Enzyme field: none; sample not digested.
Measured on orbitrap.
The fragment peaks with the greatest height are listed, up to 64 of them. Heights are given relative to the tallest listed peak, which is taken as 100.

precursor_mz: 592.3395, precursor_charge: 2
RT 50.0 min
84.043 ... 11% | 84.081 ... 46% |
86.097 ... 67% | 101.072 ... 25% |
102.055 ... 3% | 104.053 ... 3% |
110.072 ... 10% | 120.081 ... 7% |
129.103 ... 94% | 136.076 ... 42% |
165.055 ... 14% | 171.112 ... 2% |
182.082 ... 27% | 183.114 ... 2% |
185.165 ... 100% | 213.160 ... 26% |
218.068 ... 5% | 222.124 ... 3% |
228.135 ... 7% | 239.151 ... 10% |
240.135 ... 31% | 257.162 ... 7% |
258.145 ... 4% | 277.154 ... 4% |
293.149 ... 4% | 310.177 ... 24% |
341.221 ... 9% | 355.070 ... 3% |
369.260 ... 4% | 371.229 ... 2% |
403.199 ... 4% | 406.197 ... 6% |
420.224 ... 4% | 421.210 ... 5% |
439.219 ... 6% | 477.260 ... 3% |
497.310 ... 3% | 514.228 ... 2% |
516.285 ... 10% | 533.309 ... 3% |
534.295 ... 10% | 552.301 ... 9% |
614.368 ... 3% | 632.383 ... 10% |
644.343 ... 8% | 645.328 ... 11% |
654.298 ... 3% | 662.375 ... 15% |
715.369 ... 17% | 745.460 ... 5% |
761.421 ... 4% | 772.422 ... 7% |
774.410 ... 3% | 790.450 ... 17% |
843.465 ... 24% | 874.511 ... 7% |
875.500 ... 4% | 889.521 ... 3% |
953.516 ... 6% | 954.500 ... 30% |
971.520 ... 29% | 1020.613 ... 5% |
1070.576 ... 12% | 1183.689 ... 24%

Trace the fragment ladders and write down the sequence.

A neutral mass of 1182.664 Da follows from the precursor at m/z 592.3395 with charge 2+.

y series read C-terminus first; origin at water plus a proton (19.018):
y1 182.082: +163.064 = Y
y2 310.177: +128.095 = K
y3 439.219: +129.042 = E
y4 552.301: +113.082 = L/I
y5 715.369: +163.068 = Y
y6 843.465: +128.096 = K
y7 971.520: +128.055 = Q
Final y -> MH+: 212.15 = possibly L/I + V (order not shown)

Starting from a proton (1.007), the b series reads from the N-terminus:
b2 213.160: +212.153 = possibly L/I + V (order not shown)
b3 341.221: +128.061 = Q
b5 632.383: +291.162 = possibly K + Y (order not shown)
b6 745.460: +113.077 = L/I
b7 874.511: +129.051 = E
Last b ion to whole peptide (MH+, less water): 291.15 = possibly K + Y (order not shown)

These singly charged ions give only part of the sequence: <gap 212.153>QKYLEKY. L = Leu or Ile.

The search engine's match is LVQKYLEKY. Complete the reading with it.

212.153 = LV (calculated 212.152)
Its calculated mass is 1182.665 Da, and the precursor gives 1182.664.

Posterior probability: 0.99
Assigned peaks: 185.165: a2, 86.097: imm(L/I), 84.081: imm(K-NH3), 136.076: imm(Y), 240.135: int(EK-H2O), 954.500: y7-NH3, 971.520: y7, 182.082: y1, 213.160: b2, 101.072: imm(Q), 310.177: y2, 843.465: y6, 715.369: y5, 534.295: y4-H2O, 632.383: b5, 341.221: b3, 552.301: y4, 228.135: int(VQ), 257.162: int(QK), 874.511: b7, 406.197: int(YLE), 439.219: y3, 953.516: y7-H2O, 421.210: y3-H2O, 745.460: b6, 277.154: int(YL), 420.224: int(QKY), 293.149: y2-NH3, 258.145: int(EK), 477.260: y7-H2O++, 102.055: imm(E), 614.368: b5-H2O, 533.309: int(QKYL), 371.229: int(LEK)